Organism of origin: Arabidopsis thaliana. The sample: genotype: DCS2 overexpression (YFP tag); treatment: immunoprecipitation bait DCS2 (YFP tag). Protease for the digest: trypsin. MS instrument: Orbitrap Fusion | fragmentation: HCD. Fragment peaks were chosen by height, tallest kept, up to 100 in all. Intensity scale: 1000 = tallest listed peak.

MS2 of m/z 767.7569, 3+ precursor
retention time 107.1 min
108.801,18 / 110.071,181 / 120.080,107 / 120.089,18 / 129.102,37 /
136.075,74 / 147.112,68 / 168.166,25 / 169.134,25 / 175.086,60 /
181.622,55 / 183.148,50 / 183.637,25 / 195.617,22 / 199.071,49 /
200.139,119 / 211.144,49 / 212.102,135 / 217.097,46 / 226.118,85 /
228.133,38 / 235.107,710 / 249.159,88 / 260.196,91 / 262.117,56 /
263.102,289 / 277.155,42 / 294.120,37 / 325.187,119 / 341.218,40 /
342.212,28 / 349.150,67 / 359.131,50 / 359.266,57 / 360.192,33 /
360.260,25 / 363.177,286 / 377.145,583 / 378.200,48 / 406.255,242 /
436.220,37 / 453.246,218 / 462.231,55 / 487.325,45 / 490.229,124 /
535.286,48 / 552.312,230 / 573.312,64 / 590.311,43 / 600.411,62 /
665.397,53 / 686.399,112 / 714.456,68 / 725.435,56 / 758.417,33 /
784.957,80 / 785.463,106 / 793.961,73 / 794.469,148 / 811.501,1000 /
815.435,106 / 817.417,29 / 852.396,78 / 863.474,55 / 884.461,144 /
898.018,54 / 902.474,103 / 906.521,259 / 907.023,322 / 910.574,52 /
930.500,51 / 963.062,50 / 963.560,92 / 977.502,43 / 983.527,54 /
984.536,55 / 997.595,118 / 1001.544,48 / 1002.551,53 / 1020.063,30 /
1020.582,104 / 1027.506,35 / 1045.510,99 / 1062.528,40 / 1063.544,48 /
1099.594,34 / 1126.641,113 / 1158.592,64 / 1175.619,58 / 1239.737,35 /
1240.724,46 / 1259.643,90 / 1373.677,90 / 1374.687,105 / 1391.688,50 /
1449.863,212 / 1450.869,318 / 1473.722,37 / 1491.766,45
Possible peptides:
* DFNLPQHPLIESVPNLQVIK 0.99
Theoretical neutral mass: 2300.2529 Da
Error: -1.7 ppm
Backbone bonds with an ion: 16 of 19
Protein match: Small ribosomal subunit protein eS10y (RPS10B, Q9FFS8)
Protein positions: 26-45
Protein's organism: Arabidopsis thaliana
Order not fixed by the main ion series: D1-F2, P5-Q6, P8-L9
Annotation: 147.112 = y1, 260.196 = y2, 359.266 = y3, 487.325 = y4, 600.411 = y5, 714.456 = y6, 811.501 = y7, 406.255 = y7^2, 910.574 = y8, 997.595 = y9, 1126.641 = y10, 1239.737 = y11, 1449.863 = y13, 725.435 = y13^2, 793.961 = y14^2, 906.521 = y16^2, 963.062 = y17^2, 263.102 = b2, 377.145 = b3, 490.229 = b4, 852.396 = b7, 1062.528 = b9, 1175.619 = b10, 1391.688 = b12, 129.102 = y1-H2O, 794.469 = y7-NH3, 784.957 = y14-H2O^2, 898.018 = y16-NH3^2, 359.131 = b3-H2O, 1045.510 = b9-NH3, 1158.592 = b10-NH3, 1373.677 = b12-H2O, 1473.722 = b13-NH3, 235.107 = a2, 349.150 = a3, 462.231 = a4, 183.148 = internal-LP-CO, 200.139 = internal-NL-CO, 211.144 = internal-LP, 212.102 = internal-PN, 226.118 = internal-PQ, 228.133 = internal-NL, 262.117 = internal-FN, 325.187 = internal-NLP, 341.218 = internal-LQV, 363.177 = internal-PQH, 453.246 = internal-NLPQ, 552.312 = internal-PNLQV, 573.312 = internal-PQHPL, 665.397 = internal-PNLQVI, 686.399 = internal-PQHPLI, 110.071 = imm H, 120.080 = imm F, 785.463 = y14-H2O^2 isotope, 907.023 = y16^2 isotope, 963.560 = y17^2 isotope, 1374.687 = b12-H2O isotope, 1450.869 = y13 isotope